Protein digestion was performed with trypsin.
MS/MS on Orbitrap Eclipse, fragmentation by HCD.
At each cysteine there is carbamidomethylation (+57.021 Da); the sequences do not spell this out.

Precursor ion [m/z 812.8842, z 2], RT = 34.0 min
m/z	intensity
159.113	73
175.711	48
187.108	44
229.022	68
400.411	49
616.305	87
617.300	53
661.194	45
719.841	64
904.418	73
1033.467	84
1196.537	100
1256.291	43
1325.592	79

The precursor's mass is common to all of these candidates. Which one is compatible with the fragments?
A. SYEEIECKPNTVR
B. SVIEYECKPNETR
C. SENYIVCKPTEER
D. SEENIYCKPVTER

Candidate B, SVIEYECKPNETR.

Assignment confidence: 0.99
Peak annotations: a2 = 159.113, b2 = 187.108, y5 = 616.305, y11^2+ = 719.841, y7 = 904.418, y8 = 1033.467, y9 = 1196.537, y10 = 1325.592